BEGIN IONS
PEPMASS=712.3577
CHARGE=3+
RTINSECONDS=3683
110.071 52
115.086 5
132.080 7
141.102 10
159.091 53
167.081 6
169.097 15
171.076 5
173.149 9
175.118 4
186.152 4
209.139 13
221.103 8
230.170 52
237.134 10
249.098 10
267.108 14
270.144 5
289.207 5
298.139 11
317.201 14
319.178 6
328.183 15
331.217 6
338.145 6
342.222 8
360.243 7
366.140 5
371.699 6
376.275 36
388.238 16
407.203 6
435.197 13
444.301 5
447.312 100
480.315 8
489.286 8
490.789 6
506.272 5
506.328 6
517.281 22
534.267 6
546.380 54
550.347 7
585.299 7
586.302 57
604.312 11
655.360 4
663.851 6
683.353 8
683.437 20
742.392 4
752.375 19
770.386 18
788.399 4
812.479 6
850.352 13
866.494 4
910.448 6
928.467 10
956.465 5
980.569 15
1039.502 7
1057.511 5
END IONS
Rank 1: (+229.16)-SAESPSWT(+79.97)PAEHVAK(+229.16)
Est. probability: 0.50
Also possible: (+229.16)-SAES(+79.97)PSWTPAEHVAK(+229.16), probability 0.40; (+229.16)-SAESPS(+79.97)WTPAEHVAK(+229.16), probability 0.10
These differ only in where the modification sits.
From protein: Origin recognition complex subunit 1 (ORC1, Q13415)
Peak labels for the first candidate:
110.071 immonium H
141.102 int PA-CO
159.091 immonium W
169.097 int PA
209.139 int HV-CO
230.170 intact tag
237.134 int HV
249.098 int EH-H2O
267.108 int EH
289.207 a1
298.139 int PAE
317.201 b1
338.145 int AEH
342.222 y4 2+
360.243 a2
376.275 y1
388.238 b2
435.197 int PAEH
447.312 y2
489.286 a3
490.789 y7 2+
517.281 b3
534.267 int PAEHV
546.380 y3
586.302 b4-H2O
604.312 b4
683.353 b5-H2O
683.437 y4
770.386 b6-H2O
788.399 b6
812.479 y5
866.494 y6-NH3
956.465 b7-H2O
980.569 y7
1057.511 b8-H3PO4

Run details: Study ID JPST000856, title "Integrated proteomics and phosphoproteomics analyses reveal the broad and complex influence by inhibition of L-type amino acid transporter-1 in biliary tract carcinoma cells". The sample was sourced from Homo sapiens. Experimental condition: strain: HuCCT1; material: biliary tract cancer cells; extract: IMAC phosphopeptide enrichment. Digestion enzyme: trypsin. Data were collected on Q Exactive.